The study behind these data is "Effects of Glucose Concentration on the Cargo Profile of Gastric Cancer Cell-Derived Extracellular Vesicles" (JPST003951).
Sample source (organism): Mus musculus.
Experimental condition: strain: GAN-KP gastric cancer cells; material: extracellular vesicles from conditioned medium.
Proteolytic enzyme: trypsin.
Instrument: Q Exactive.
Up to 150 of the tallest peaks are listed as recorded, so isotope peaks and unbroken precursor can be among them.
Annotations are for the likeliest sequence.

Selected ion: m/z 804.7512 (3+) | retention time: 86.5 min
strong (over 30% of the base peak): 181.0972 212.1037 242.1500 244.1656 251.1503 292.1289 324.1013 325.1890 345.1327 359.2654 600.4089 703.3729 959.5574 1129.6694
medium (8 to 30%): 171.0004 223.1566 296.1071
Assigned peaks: 359.27 (y3 +VLK) | 244.17 (y4++ +Q) | 600.41 (y5 +L) | 959.56 (y8 +DML) | 1129.67 (y10 +GI) | 292.13 (b2 +YQ) | 703.37 (b6) | 242.15 (internal LQ) | 296.11 (internal C[+57.0215]Y-CO) | 324.10 (internal C[+57.0215]Y)
Top candidate: YQQALVC[+57.0215]YQEGIDMLLQVLK (confidence 0.90)
Mods: carbamidomethylation on C7; Molecular formula: C108H174N26O32S2; Calculated monoisotopic mass: 2411.2229 Da; Error: +3.7 ppm; Explained intensity: 66%; Bond coverage: 7 of 19; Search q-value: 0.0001; Source protein: MIT domain-containing protein 1 (Mitd1, Q8VDV8); Protein positions: 31-50; Taxon: Mus musculus; Neutral mass: 2411.232 Da; Residues the ladder does not order: Y1-Q2, Q3-V6, C7-E10, G11-I12, D13-L15, V18-K20